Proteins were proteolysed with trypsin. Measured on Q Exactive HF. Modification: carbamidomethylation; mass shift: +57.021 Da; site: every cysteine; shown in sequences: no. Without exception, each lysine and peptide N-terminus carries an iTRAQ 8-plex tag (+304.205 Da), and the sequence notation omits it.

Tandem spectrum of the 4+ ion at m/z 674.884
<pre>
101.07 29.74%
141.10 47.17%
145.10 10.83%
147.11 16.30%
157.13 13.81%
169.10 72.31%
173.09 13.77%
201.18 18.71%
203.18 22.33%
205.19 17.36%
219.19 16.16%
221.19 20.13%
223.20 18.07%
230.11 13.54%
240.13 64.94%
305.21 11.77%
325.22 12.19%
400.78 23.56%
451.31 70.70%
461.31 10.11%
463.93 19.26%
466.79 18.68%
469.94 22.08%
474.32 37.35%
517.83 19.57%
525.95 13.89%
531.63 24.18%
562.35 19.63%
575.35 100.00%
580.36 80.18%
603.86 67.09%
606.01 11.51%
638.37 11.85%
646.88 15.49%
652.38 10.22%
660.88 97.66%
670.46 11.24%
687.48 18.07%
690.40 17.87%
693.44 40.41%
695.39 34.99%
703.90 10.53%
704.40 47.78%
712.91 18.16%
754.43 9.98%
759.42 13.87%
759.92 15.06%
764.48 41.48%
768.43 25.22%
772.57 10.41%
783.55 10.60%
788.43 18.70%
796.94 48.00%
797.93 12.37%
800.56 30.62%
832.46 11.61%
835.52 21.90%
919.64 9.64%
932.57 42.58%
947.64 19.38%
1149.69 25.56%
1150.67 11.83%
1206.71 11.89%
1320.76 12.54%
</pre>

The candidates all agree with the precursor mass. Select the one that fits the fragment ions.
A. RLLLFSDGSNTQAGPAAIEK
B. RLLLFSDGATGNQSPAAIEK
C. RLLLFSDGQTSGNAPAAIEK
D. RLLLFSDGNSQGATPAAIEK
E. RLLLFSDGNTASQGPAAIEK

Best fit: D

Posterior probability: 0.99
Peak identities:
mz,ion
101.07,immonium Q
141.10,PA-CO internal
169.10,PA internal
173.09,AT internal
230.11,GAT internal
240.13,PAA internal
400.78,b4^2
451.31,y1
461.31,b1
466.79,y6^2
474.32,b5^2
517.83,b6^2
562.35,y2-H2O
575.35,b7^2
580.36,y2
603.86,b8^2
652.38,b9-NH3^2
660.88,b9^2
670.46,b3-NH3
687.48,b3
693.44,y3
695.39,b10-H2O^2
704.40,b10^2
759.42,b11-H2O^2
759.92,b11-NH3^2
764.48,y4
768.43,b11^2
772.57,a4
783.55,b4-NH3
788.43,b12-NH3^2
796.94,b12^2
800.56,b4
832.46,b13^2
835.52,y5
919.64,a5
932.57,y6
947.64,b5
1149.69,b7
1206.71,b8
1320.76,b9